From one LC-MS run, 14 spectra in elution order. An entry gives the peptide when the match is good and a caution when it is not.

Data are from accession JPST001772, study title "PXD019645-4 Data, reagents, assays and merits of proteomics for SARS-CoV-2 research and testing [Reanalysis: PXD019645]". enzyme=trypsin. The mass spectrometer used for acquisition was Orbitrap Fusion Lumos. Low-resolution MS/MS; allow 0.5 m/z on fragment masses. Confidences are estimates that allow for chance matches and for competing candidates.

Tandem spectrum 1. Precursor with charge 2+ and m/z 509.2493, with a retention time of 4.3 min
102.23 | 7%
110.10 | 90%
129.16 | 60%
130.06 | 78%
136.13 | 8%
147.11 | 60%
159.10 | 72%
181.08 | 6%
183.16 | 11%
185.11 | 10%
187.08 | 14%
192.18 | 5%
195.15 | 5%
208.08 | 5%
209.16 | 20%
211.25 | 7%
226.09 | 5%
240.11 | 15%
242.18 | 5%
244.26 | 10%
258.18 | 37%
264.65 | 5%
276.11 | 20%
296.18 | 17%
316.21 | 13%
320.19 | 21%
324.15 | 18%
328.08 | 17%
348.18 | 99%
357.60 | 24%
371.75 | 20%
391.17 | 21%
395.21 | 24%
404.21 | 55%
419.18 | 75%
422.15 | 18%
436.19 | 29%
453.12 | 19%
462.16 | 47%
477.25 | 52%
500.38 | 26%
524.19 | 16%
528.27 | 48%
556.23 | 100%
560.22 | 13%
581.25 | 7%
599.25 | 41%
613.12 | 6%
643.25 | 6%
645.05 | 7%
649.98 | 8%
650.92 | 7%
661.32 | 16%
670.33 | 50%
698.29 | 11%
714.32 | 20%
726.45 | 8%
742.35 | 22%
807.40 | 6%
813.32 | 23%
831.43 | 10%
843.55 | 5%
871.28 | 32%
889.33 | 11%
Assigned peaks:
m/z 110.10: immonium H
m/z 129.16: y1-H2O
m/z 147.11: y1
m/z 159.10: immonium W
m/z 183.16: a2
m/z 211.25: b2
m/z 276.11: y2
m/z 320.19: a3
m/z 348.18: b3
m/z 371.75: b6++
m/z 391.17: a4
m/z 404.21: y6++
m/z 419.18: b4
m/z 436.19: b7++
m/z 462.16: y3
m/z 500.38: p-H2O++
m/z 556.23: b5
m/z 581.25: y4-H2O
m/z 599.25: y4
m/z 670.33: y5
m/z 714.32: a6
m/z 742.35: b6
m/z 807.40: y6
m/z 871.28: b7
Proposed peptide: (pyro)-QVHAHWEK (0.99)

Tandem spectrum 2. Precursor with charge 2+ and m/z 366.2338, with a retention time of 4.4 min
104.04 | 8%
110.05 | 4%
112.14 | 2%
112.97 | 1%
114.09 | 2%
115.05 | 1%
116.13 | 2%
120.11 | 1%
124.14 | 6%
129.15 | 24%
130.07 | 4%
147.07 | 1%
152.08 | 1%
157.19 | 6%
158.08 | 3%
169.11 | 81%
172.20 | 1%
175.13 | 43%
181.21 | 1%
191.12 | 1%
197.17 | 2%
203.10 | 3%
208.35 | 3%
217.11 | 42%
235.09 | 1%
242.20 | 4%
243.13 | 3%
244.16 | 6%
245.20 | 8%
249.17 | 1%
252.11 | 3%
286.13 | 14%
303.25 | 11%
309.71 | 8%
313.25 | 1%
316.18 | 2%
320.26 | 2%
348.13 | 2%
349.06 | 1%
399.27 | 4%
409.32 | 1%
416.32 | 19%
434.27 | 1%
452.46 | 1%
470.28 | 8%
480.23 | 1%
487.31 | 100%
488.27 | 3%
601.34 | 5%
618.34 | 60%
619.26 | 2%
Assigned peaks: none made
Proposed peptide: unidentified

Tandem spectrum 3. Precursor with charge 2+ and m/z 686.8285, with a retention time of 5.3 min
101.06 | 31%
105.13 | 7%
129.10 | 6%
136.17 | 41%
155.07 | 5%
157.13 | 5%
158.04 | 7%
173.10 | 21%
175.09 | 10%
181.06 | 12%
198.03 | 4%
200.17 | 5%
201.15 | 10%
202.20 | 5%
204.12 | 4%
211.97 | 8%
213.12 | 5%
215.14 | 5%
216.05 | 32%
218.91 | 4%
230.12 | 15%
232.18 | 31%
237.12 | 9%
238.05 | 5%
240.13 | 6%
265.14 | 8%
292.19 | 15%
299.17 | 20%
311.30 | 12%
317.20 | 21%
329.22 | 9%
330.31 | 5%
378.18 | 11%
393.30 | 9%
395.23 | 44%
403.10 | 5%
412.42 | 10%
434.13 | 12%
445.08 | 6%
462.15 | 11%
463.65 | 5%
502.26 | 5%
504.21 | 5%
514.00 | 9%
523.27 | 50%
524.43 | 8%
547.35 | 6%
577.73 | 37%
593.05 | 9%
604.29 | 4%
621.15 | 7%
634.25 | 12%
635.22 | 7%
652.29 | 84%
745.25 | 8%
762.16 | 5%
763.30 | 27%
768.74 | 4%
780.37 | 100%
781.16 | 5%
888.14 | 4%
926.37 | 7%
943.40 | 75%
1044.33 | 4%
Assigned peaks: none made
Proposed peptide: not identified

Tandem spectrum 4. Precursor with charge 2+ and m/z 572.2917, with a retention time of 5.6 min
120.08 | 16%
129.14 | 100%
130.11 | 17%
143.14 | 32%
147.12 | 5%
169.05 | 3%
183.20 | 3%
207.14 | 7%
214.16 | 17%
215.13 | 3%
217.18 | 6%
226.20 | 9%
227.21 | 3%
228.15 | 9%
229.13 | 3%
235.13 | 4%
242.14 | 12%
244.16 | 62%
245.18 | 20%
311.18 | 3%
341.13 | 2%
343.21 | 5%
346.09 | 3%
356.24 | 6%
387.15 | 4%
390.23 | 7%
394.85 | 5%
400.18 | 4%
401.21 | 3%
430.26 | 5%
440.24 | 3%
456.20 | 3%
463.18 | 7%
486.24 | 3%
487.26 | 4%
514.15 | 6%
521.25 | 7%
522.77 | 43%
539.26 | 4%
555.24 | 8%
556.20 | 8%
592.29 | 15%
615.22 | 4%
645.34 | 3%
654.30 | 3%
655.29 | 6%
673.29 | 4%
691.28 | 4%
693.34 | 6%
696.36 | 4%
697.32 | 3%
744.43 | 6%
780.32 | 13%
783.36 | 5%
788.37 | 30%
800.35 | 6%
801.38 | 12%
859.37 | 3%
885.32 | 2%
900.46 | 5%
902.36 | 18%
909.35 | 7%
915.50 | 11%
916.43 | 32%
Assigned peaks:
m/z 214.16: a2
m/z 242.14: b2
m/z 343.21: b3
m/z 400.18: b4
m/z 615.22: y5
m/z 744.43: y6
m/z 783.36: y7-H2O
m/z 801.38: y7
m/z 885.32: y8-NH3
m/z 902.36: y8
Proposed peptide: KITGEPDNNR (0.90)

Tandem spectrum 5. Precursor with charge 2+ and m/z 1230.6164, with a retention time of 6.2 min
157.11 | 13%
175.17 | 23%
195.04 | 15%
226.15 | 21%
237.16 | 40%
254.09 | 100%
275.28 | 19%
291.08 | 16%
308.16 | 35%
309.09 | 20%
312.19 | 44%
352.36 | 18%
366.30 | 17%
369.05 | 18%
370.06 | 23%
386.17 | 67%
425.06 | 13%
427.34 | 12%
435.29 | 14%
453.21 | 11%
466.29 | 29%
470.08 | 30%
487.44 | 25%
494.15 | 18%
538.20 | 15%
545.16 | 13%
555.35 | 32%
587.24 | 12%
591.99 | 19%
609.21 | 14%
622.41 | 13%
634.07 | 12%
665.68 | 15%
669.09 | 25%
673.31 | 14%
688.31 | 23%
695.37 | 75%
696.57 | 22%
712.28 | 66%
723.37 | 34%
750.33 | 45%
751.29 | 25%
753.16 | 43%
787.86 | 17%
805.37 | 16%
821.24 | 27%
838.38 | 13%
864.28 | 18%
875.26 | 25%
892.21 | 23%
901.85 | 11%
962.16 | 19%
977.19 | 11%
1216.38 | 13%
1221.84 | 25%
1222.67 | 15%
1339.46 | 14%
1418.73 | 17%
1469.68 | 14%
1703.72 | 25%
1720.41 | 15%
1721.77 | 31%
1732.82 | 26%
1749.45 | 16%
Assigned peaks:
m/z 157.11: y1-H2O
m/z 175.17: y1
m/z 226.15: a2
m/z 237.16: b2-NH3
m/z 254.09: b2
m/z 308.16: b3-NH3
m/z 369.05: y4-NH3
m/z 386.17: y4
m/z 712.28: y7
m/z 750.33: b7
m/z 751.29: b7 isotope
m/z 821.24: b8
m/z 1221.84: p-H2O++
Proposed peptide: RPAPAQEAATEGPSAASGVPQTGPGR (0.90)

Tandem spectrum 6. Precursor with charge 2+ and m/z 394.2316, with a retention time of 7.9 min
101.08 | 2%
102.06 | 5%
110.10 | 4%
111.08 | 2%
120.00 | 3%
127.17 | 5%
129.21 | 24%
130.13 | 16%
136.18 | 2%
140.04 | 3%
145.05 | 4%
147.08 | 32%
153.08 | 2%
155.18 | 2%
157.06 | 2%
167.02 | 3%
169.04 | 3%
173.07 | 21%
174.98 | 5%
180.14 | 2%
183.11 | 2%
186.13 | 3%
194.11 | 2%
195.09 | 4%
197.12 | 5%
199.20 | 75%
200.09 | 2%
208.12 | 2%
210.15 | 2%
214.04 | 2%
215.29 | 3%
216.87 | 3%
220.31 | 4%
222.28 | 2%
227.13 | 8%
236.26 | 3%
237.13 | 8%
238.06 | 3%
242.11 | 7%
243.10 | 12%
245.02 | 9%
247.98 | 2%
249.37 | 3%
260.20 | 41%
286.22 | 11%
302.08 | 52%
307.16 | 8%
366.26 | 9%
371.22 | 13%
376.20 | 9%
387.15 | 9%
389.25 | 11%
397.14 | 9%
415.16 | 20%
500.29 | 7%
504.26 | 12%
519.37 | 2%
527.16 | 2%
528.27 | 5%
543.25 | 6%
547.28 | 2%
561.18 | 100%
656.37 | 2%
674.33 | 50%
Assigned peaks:
m/z 147.08: y1
m/z 199.20: a2
m/z 227.13: b2
m/z 242.11: y2-H2O
m/z 243.10: y2-NH3
m/z 260.20: y2
m/z 371.22: y3-H2O or a4
m/z 389.25: y3
m/z 500.29: a5
m/z 504.26: y4
m/z 528.27: b5
m/z 543.25: y5-H2O
m/z 561.18: y5
m/z 656.37: y6-H2O
m/z 674.33: y6
Proposed peptide: LLGDELK (0.99)

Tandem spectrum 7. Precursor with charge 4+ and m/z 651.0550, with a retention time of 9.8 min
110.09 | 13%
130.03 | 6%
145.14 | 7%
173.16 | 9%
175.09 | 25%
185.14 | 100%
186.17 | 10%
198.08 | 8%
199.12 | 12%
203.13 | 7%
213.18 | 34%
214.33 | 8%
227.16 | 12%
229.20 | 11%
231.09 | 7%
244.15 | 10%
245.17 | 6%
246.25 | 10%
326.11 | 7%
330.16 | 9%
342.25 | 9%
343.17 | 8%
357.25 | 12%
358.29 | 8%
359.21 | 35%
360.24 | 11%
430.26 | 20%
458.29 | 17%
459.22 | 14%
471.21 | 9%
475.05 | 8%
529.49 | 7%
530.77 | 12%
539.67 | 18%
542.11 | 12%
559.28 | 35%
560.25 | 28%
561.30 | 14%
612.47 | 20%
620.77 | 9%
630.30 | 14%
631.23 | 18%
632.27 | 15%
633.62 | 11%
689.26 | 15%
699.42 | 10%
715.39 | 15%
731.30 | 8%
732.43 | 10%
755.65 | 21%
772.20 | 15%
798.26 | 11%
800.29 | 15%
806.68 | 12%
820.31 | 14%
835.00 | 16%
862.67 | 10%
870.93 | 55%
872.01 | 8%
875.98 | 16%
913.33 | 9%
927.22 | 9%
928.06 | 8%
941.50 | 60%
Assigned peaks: none made
Proposed peptide: not identified

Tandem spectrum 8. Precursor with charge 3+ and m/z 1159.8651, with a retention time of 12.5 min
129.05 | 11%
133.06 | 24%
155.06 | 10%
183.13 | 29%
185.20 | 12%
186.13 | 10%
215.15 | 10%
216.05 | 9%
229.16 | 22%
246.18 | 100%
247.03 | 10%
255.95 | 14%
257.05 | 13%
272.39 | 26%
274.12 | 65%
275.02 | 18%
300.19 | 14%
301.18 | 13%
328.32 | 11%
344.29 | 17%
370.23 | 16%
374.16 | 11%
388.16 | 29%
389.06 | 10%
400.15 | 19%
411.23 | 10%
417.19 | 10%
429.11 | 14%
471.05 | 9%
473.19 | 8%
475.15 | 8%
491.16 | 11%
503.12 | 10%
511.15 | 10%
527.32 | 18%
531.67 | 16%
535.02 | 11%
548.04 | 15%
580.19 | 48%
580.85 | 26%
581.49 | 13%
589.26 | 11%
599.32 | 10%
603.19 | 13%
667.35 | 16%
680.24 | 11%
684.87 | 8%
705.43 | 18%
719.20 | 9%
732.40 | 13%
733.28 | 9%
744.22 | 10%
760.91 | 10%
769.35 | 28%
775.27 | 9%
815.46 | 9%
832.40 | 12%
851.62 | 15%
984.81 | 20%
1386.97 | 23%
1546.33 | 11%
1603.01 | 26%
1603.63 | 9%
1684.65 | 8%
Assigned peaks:
m/z 133.06: a1
m/z 246.18: a2
m/z 272.39: y2
m/z 274.12: b2
m/z 370.23: b3-H2O
m/z 388.16: b3
m/z 389.06: b3 isotope
m/z 411.23: y3-NH3
m/z 548.04: b4
m/z 580.19: y9++
m/z 705.43: y11++
m/z 719.20: y5
m/z 775.27: b7-H2O or b14-H2O++
m/z 815.46: y6-NH3
m/z 832.40: y6
m/z 984.81: y16++
m/z 1386.97: y23++
m/z 1603.01: y27++
m/z 1603.63: b27++
Proposed peptide: C(cam)LNC(cam)SASQVC(cam)SQDGPLYQSYPMVLQYRPR (0.90)

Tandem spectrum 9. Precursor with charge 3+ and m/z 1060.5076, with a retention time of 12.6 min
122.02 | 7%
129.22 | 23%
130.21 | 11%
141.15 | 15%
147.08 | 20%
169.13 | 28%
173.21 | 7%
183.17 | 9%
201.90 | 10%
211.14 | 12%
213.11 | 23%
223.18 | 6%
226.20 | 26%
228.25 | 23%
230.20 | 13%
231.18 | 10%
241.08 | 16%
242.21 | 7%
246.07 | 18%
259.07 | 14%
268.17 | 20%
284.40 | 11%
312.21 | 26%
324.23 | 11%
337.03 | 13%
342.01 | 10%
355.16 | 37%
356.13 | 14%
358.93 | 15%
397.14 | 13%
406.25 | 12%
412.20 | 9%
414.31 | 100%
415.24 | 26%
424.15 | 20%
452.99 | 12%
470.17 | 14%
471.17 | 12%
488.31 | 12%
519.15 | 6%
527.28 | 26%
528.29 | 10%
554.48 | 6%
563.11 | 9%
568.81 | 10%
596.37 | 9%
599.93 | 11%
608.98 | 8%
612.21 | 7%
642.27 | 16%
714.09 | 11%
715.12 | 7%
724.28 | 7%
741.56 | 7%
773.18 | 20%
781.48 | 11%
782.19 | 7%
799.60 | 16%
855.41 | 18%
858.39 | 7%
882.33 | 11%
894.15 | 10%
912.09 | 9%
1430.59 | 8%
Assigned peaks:
m/z 147.08: y1
m/z 241.08: b2-H2O
m/z 246.07: y2
m/z 259.07: b2
m/z 355.16: b3-H2O
m/z 414.31: y4
m/z 415.24: y4 isotope
m/z 470.17: b4-H2O
m/z 527.28: y5
m/z 528.29: y5 isotope
m/z 642.27: y6
m/z 714.09: b6
m/z 724.28: y7-NH3
m/z 741.56: y7
m/z 855.41: y23+++ or y16-H2O++
m/z 912.09: y17-H2O++
Proposed peptide: EENDEPDVKPWLAGPKEEDMEVDIPAVK (0.90)

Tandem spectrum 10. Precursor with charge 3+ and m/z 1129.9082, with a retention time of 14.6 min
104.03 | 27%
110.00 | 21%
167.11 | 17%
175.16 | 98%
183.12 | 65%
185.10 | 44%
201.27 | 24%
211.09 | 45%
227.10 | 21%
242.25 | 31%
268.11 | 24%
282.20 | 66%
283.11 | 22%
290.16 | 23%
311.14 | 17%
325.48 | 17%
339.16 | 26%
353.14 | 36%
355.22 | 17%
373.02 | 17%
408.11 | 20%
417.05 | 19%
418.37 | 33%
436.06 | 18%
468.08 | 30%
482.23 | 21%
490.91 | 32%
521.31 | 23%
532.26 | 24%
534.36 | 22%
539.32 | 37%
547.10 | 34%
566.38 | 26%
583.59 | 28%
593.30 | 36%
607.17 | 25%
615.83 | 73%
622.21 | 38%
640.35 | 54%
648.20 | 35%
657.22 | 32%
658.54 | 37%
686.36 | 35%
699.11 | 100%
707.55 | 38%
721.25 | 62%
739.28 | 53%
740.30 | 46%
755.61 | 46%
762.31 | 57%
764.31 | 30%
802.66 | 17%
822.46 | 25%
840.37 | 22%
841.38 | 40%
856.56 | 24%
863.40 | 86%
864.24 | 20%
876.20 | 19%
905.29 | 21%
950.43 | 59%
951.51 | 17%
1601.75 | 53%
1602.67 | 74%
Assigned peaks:
m/z 104.03: immonium M
m/z 110.00: immonium H
m/z 175.16: y1
m/z 290.16: y2
m/z 311.14: a4
m/z 339.16: b4
m/z 408.11: b5-H2O
m/z 418.37: y3
m/z 521.31: b6-H2O
m/z 532.26: y9++
m/z 539.32: b6
m/z 547.10: y4
m/z 615.83: b13++
m/z 640.35: b7
m/z 648.20: y5
m/z 739.28: b8
m/z 762.31: y6
m/z 764.31: b16-H2O++
m/z 822.46: b9-H2O
m/z 840.37: b9
m/z 856.56: y16-H2O++
m/z 863.40: y7
m/z 864.24: y7 isotope
m/z 950.43: y8
m/z 951.51: y8 isotope
m/z 1601.75: y15
Proposed peptide: GSGHSLTVTTGMTTTLLQPIAVASLSTNTEQDR (0.99)

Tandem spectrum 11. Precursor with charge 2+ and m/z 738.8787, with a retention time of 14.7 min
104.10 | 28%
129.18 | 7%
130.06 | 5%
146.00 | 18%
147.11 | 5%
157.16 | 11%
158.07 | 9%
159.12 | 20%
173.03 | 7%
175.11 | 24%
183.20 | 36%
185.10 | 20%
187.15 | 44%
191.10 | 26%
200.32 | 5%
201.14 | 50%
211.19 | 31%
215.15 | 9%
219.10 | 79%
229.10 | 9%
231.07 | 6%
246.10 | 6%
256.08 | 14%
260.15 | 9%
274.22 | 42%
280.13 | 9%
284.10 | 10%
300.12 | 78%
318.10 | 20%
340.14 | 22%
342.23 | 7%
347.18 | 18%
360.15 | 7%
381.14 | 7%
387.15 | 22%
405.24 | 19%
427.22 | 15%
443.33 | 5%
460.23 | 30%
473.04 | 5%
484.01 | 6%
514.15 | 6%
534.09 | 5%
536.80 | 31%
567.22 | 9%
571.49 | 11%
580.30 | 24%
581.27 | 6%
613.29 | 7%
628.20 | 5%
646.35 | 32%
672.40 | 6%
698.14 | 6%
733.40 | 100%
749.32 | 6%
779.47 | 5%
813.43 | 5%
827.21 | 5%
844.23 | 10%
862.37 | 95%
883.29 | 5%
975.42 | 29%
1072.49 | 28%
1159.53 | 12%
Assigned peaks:
m/z 157.16: y1-H2O
m/z 159.12: immonium W
m/z 175.11: y1
m/z 191.10: a2
m/z 219.10: b2
m/z 229.10: y2-NH3
m/z 246.10: y2
m/z 300.12: b3-H2O
m/z 318.10: b3
m/z 347.18: y3
m/z 387.15: b4-H2O
m/z 405.24: b4
m/z 443.33: y4-NH3
m/z 460.23: y4
m/z 536.80: y9++
m/z 571.49: y10-H2O++
m/z 580.30: y10++
m/z 646.35: y5
m/z 733.40: y6
m/z 813.43: b8-H2O
m/z 862.37: y7
m/z 975.42: y8
m/z 1072.49: y9
m/z 1159.53: y10
Proposed peptide: MSVSPLESWLTAR (0.99)

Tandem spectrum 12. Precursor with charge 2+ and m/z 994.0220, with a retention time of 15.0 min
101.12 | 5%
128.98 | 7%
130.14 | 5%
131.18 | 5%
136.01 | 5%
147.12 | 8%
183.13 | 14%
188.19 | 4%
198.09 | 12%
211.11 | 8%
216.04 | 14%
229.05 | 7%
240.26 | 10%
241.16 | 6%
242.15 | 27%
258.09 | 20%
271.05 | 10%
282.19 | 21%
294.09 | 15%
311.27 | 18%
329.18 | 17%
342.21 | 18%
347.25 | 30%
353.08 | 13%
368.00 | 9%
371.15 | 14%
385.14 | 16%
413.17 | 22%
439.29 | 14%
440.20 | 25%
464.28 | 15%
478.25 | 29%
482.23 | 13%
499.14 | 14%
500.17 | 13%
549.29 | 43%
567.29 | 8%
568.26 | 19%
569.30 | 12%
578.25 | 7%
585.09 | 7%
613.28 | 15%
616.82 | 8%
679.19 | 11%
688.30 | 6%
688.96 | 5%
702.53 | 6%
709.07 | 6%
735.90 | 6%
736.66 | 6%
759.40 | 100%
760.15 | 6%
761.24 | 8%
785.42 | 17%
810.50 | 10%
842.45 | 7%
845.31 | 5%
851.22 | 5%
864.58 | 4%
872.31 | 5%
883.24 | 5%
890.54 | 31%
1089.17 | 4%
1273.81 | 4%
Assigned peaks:
m/z 101.12: a1
m/z 147.12: y1
m/z 188.19: a2
m/z 198.09: b2-H2O
m/z 216.04: b2
m/z 242.15: y2-H2O
m/z 311.27: b3-H2O
m/z 329.18: b3
m/z 347.25: y3
m/z 439.29: b4-H2O
m/z 440.20: b4-NH3
m/z 478.25: y4
m/z 549.29: y5
m/z 568.26: b5-H2O
m/z 759.40: y7
m/z 810.50: b7-NH3
m/z 890.54: y8
m/z 1273.81: y12
Proposed peptide: QSLQEQLNGVMPIAMSIK (0.99)

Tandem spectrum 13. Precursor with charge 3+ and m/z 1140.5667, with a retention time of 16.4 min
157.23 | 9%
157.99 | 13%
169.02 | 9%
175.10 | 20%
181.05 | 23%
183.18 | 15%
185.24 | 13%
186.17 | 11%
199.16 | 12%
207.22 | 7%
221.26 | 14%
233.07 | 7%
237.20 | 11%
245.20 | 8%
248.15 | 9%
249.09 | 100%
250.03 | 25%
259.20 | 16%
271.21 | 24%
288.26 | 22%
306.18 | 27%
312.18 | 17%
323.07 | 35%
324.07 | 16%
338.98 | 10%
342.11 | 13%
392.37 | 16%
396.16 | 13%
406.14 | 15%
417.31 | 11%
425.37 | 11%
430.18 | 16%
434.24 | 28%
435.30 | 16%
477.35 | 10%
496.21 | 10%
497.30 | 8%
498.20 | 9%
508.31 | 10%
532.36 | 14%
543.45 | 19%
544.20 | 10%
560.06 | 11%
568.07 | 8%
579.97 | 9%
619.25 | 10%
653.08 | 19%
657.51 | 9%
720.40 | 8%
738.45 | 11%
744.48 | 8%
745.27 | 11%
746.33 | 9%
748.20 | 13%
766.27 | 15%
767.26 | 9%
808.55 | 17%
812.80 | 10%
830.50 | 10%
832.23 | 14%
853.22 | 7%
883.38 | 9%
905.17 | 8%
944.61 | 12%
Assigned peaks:
m/z 175.10: y1
m/z 249.09: b2
m/z 271.21: y2-NH3
m/z 288.26: y2
m/z 306.18: b3
m/z 434.24: b4
m/z 543.45: y5
m/z 830.50: y8
m/z 944.61: y9
Proposed peptide: M(ox)TGQPTITFPISHSMLDEDGTSLNSSILAALR (0.90)

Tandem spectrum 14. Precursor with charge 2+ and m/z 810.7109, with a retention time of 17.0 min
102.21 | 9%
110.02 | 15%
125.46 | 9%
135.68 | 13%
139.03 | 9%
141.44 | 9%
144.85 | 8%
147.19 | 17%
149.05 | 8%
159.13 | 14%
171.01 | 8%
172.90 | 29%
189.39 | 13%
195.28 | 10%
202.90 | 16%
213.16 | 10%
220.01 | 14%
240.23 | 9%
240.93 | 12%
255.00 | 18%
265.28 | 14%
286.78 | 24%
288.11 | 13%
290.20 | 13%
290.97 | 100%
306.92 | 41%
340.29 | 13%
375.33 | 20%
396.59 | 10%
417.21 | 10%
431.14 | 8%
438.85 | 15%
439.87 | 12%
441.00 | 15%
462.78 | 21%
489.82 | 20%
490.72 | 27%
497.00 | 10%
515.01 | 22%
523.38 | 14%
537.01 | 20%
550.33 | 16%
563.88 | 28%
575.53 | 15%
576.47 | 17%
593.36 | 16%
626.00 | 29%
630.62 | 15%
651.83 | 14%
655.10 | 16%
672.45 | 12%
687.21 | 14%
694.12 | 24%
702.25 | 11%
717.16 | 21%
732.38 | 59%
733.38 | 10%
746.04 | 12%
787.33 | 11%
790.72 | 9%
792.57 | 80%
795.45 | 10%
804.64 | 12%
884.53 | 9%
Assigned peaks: none made
Proposed peptide: not identified